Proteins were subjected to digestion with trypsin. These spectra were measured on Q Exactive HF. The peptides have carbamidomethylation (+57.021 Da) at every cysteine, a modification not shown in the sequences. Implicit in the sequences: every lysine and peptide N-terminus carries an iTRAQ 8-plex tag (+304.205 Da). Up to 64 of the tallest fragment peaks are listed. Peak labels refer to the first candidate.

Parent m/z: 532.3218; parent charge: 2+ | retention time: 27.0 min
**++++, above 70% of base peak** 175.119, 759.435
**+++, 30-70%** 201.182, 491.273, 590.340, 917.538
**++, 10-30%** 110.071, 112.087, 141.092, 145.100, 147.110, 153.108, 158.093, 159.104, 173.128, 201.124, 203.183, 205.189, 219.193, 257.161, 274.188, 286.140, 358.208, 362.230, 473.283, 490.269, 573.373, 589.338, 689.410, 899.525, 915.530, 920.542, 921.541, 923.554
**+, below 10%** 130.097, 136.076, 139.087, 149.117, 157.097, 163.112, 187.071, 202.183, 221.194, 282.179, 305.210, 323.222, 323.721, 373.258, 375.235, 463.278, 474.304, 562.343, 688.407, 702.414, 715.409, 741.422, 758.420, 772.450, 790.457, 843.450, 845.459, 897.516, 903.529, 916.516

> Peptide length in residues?
Its length is 7 residues.

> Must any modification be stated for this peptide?
No, none.

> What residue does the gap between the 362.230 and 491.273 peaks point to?
Here the gap is 129.043, a match for glutamate (E) with its residue mass of 129.043.

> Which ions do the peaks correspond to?
112.087 [imm(R-NH3)], 158.093 [y(1)-NH3+], 175.119 [y(1)+], 257.161 [y(2)-NH3+], 274.188 [y(2)+], 305.210 [cleaved tag], 358.208 [y(3)-NH3+], 362.230 [b(1)+], 375.235 [y(3)+], 463.278 [a(2)+], 474.304 [y(4)+], 491.273 [b(2)+], 562.343 [a(3)+], 573.373 [y(5)+], 590.340 [b(3)+], 689.410 [b(4)+], 702.414 [y(6)+], 772.450 [b(5)-H2O+], 790.457 [b(5)+]

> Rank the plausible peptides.
#1 GEVVTVR (confidence 99%)

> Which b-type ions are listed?
b1, b2, b3, b4 and b5.